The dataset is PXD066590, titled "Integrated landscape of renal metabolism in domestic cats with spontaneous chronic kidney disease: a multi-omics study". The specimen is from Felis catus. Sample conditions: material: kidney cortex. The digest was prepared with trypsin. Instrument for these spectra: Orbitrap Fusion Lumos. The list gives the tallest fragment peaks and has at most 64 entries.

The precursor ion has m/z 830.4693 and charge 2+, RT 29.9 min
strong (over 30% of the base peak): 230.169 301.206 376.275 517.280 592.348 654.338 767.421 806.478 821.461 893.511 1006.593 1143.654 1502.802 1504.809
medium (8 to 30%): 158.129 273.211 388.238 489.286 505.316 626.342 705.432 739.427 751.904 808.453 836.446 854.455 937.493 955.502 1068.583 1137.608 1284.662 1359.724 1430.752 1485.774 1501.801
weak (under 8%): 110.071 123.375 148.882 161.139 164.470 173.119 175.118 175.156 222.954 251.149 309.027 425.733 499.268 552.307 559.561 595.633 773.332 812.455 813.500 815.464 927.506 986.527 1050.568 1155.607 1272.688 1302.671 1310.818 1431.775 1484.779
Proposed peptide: (tmt)-ASEHLSTLSEK(tmt), 0.99
Modifications: a TMT 6/10/11-plex tag on the N-terminus and a TMT 6/10/11-plex tag on K11 | Share of listed intensity explained: 74% | Cleavages seen: 10 of 10 | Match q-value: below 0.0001 | Source protein: Apolipoprotein A-I (APOA1, A0ABI7YH13) | Position in protein: 269-279 | Taxon: Felis catus | Measured neutral mass: 1658.924 Da | Stretches of unproven order: none
Fragment matches: imm(H) at 110.071 | intact tag at 230.169 | int HL at 251.149 | a1 at 273.211 | b1 at 301.206 | y1 at 376.275 | b2 at 388.238 | a3 at 489.286 | b3-H2O at 499.268 | y2 at 505.316 | b3 at 517.280 | y3 at 592.348 | a4 at 626.342 | b4 at 654.338 | y4 at 705.432 | a5 at 739.427 | b5 at 767.421 | y5 at 806.478 | p-H2O++ at 821.461 | b6-H2O at 836.446 | b6 at 854.455 | y6 at 893.511 | a7 at 927.506 | b7-H2O at 937.493 | b7 at 955.502 | y7 at 1006.593 | b8-H2O at 1050.568 | b8 at 1068.583 | b9-H2O at 1137.608 | y8 at 1143.654 | b9 at 1155.607 | y9 at 1272.688 | b10 at 1284.662 | y10 at 1359.724